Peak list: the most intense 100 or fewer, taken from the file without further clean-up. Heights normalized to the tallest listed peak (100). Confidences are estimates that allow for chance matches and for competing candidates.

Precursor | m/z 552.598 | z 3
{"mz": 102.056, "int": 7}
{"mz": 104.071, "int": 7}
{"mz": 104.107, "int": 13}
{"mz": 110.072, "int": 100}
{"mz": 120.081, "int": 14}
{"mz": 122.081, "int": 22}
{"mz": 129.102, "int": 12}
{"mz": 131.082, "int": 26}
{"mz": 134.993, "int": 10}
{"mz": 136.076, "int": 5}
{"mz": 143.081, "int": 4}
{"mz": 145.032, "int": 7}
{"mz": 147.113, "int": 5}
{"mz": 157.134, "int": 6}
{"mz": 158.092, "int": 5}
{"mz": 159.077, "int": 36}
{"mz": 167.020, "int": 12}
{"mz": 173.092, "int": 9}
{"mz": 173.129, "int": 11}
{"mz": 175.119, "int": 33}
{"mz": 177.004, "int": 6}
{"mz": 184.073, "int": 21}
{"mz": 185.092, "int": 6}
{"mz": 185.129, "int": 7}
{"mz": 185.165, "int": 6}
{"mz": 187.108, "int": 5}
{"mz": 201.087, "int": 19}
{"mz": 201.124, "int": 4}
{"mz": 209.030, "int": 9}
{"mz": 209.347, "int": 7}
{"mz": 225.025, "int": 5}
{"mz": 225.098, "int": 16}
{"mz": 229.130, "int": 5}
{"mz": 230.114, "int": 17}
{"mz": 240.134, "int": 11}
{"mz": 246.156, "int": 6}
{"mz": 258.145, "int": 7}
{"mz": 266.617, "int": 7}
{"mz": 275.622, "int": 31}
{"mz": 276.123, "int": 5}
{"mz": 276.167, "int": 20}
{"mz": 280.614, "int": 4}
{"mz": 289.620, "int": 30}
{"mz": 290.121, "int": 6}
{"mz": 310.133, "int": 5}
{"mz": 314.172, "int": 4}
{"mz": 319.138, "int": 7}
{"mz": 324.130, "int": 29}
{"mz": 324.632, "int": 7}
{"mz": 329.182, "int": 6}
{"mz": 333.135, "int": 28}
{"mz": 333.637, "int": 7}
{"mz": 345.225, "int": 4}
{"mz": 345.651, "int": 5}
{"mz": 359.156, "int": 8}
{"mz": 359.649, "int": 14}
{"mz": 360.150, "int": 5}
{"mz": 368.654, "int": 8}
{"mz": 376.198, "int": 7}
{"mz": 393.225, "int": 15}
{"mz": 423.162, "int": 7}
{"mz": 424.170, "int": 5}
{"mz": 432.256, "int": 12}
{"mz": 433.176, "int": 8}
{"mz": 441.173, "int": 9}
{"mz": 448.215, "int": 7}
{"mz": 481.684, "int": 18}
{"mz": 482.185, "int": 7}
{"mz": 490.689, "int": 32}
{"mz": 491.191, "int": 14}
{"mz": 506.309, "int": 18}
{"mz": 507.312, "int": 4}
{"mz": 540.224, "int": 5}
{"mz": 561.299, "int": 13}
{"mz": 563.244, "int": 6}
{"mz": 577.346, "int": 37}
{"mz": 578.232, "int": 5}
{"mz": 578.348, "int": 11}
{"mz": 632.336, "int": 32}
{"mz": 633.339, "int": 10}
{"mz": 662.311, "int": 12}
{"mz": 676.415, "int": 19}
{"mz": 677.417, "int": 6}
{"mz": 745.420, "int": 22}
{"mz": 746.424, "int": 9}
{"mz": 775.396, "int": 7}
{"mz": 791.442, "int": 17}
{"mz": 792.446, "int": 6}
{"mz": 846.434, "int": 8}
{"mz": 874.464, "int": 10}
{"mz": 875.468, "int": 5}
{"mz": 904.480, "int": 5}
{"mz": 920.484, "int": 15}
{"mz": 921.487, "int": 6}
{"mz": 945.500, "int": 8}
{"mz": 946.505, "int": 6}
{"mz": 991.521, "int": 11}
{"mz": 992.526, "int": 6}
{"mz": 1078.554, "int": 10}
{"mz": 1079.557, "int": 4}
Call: HSESHSAEDVALFAR
Chance of being right: 0.99
PTMs: none | Formula: C70H106N22O25 | Matched intensity: 60% | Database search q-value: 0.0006 | Neutral mass: 1654.772 Da
Fragment matches: [(175.119, "y1+"), (246.156, "y2+"), (393.225, "y3+"), (506.309, "y4+"), (577.346, "y5+"), (676.415, "y6+"), (791.442, "y7+"), (920.484, "y8+"), (991.521, "y9+"), (1078.554, "y10+"), (225.098, "b2+"), (441.173, "b4+"), (578.232, "b5+"), (289.620, "b5++"), (333.135, "b6++"), (368.654, "b7++"), (433.176, "b8++"), (490.689, "b9++"), (540.224, "b10++"), (158.092, "y1-NH3+"), (229.130, "y2-NH3+"), (376.198, "y3-NH3+"), (423.162, "b4-H2O+"), (280.614, "b5-H2O++"), (324.130, "b6-H2O++"), (359.649, "b7-H2O++"), (481.684, "b9-H2O++"), (131.082, "internal SA-CO"), (157.134, "internal AL-CO"), (159.077, "internal SA"), (173.092, "internal AE-CO"), (185.129, "internal AL"), (201.087, "internal AE"), (102.056, "Imm-E"), (110.072, "Imm-H"), (120.081, "Imm-F"), (290.121, "b5++ M+1"), (324.632, "b6-H2O++ M+1"), (333.637, "b6++ M+1"), (360.150, "b7-H2O++ M+1"), (482.185, "b9-H2O++ M+1"), (491.191, "b9++ M+1"), (507.312, "y4+ M+1"), (578.348, "y5+ M+1"), (677.417, "y6+ M+1"), (792.446, "y7+ M+1"), (921.487, "y8+ M+1"), (992.526, "y9+ M+1"), (1079.557, "y10+ M+1")]

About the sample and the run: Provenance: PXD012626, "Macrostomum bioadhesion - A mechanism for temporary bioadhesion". Organism of origin: Macrostomum lignano. The sample: strain: DV1. Proteolysis was carried out with trypsin. These are HCD spectra acquired on Q Exactive.